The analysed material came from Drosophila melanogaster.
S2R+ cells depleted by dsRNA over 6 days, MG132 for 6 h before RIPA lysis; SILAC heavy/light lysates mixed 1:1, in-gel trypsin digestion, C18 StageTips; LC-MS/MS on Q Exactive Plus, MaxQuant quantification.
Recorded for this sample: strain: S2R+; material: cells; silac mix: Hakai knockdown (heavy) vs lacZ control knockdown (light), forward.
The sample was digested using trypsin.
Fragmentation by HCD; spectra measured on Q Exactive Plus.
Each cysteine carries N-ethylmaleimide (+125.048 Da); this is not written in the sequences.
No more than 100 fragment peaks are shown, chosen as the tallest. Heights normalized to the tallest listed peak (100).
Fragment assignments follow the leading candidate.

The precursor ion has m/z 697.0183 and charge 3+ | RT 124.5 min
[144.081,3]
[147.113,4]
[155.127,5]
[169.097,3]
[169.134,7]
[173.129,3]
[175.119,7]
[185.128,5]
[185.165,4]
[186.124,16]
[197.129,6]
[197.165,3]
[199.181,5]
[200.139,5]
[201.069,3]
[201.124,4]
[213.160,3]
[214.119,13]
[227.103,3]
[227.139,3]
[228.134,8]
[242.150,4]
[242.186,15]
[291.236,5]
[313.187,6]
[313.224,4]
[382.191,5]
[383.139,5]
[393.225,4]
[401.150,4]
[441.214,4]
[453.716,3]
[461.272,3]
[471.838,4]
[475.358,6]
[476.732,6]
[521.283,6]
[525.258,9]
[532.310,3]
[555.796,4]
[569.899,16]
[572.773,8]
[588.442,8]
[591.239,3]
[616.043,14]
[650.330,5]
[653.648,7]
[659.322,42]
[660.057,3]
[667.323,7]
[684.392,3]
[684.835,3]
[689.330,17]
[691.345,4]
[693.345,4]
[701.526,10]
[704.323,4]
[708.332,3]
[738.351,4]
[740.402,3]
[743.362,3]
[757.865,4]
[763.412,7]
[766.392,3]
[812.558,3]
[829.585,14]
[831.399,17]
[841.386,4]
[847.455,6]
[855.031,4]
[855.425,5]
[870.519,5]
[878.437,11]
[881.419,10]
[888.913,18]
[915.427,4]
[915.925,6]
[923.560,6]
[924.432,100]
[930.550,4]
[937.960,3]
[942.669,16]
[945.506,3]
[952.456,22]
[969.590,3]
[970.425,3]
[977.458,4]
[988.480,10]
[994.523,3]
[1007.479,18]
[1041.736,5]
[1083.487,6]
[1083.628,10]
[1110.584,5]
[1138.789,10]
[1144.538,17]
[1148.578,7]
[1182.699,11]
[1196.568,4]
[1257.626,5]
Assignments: {"924.432": "y15²⁺", "659.322": "y16³⁺", "888.913": "y14²⁺", "1007.479": "y8", "831.399": "y13²⁺", "1144.538": "y9", "242.186": "b2", "878.437": "y7", "988.480": "y16²⁺", "572.773": "y9²⁺", "763.412": "y6", "175.119": "y1", "521.283": "y4", "915.925": "y15-NH3²⁺", "650.330": "y5", "1257.626": "y10", "915.427": "y15-H2O²⁺", "757.865": "y12²⁺", "313.224": "b3", "691.345": "p-NH3³⁺", "693.345": "y11²⁺", "393.225": "y3", "684.835": "y11-NH3²⁺", "945.506": "b8"}
Match: IKADFEQLHEDLQ(+0.98)QAFR (95%)
Modified residues: deamidation on Q13
Calculated monoisotopic mass: 2088.0276 Da
Share of listed intensity explained: 42%
Cleavages seen: 15 of 16
Protein: V-type proton ATPase catalytic subunit A isoform 2 (Vha68-2, Q27331)
Observed mass: 2088.033 Da
Stretches of unproven order: A15-F16